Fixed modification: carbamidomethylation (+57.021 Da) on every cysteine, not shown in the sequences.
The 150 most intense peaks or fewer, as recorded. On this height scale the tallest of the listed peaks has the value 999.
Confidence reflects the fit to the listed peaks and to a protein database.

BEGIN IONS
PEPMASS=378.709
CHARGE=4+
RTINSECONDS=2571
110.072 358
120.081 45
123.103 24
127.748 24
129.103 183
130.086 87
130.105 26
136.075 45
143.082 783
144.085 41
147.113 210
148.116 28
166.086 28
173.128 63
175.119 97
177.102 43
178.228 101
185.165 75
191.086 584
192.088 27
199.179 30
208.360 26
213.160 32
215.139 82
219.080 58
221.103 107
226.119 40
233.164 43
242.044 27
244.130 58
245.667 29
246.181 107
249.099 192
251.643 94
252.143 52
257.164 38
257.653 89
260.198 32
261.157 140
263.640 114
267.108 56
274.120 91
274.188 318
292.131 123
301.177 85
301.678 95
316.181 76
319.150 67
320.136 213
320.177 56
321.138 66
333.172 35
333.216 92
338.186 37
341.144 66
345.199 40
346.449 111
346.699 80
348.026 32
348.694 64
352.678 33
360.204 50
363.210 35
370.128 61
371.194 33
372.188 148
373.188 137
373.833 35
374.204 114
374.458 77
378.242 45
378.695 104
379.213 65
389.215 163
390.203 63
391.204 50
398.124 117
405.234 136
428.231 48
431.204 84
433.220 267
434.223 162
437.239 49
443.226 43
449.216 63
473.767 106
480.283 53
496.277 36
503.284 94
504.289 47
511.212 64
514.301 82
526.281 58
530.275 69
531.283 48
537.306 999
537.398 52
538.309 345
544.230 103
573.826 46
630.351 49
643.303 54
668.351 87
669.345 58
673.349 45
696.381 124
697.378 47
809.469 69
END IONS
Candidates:
1. EHVTVHLGLHDVR, very strong, 99%
Mods: none
Chemical formula: C66H106N22O19
Theoretical neutral mass: 1510.8005 Da
Backbone bonds with an ion: 11 of 12
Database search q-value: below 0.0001
Precursor neutral mass: 1510.807 Da
Stretches of unproven order: T4-V5
Fragment annotation: y1 +R at 175.119; y2 +V at 274.188; y3 +D at 389.215; y4 +H at 526.281; y4(2+) at 263.640; y5(2+) +L at 320.177; y6 +G at 696.381; y6(2+) at 348.694; y7 +L at 809.469; y7(2+) at 405.234; y8(2+) +H at 473.767; y8(3+) at 316.181; y10(2+) +TV at 573.826; y12(4+) +HV at 346.449; b2 +EH at 267.108; b8(2+) at 437.239; b12(2+) at 669.345; y2-NH3 at 257.164; y3-NH3 at 372.188; y9-H2O(2+) at 514.301; b2-H2O at 249.099; b4-H2O at 449.216; b8-H2O(2+) at 428.231; a3 at 338.186; p-H2O(4+) at 374.204; p-NH3(4+) at 374.458; imm(H) at 110.072; y12(4+) M+1 at 346.699; y6 M+1 at 697.378

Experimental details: The digestion used trypsin. Fragmentation was carried out by HCD, with Orbitrap Fusion Lumos as the instrument.